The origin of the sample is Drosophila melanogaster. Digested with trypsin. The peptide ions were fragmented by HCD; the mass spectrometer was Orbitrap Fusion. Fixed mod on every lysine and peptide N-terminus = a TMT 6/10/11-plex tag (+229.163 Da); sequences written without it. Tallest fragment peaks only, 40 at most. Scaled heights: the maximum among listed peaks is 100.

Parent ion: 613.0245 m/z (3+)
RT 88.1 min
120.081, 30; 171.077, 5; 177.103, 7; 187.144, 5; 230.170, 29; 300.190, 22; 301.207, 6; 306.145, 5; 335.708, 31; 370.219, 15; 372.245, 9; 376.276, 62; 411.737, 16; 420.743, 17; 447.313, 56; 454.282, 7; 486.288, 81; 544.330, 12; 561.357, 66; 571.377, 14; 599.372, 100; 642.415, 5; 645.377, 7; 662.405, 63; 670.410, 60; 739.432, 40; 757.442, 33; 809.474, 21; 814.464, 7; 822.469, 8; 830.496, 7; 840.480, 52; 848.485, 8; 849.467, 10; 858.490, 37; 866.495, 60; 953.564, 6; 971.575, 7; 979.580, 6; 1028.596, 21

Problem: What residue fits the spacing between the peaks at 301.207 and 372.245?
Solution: That is a gap of 71.038, so it matches alanine (A) (residue mass 71.037).

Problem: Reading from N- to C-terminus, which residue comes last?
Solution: K, that is, lysine.

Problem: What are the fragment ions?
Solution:
m/z 376.276: y1
m/z 447.313: y2
m/z 561.357: y3
m/z 662.405: y4
m/z 809.474: y5
m/z 866.495: y6
m/z 979.580: y7
m/z 301.207: b1
m/z 372.245: b2
m/z 486.288: b3
m/z 599.372: b4
m/z 670.410: b5
m/z 757.442: b6
m/z 858.490: b7
m/z 971.575: b8
m/z 1028.596: b9
m/z 544.330: y3-NH3
m/z 645.377: y4-NH3
m/z 848.485: y6-H2O
m/z 849.467: y6-NH3
m/z 739.432: b6-H2O
m/z 840.480: b7-H2O
m/z 953.564: b8-H2O
m/z 571.377: a4
m/z 642.415: a5
m/z 830.496: a7
m/z 306.145: internal GFT
m/z 120.081: imm F
m/z 230.170: intact tag

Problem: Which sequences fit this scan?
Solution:
#1 AANLASTLGFTNAK [0.99]

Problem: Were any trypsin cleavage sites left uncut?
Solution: None.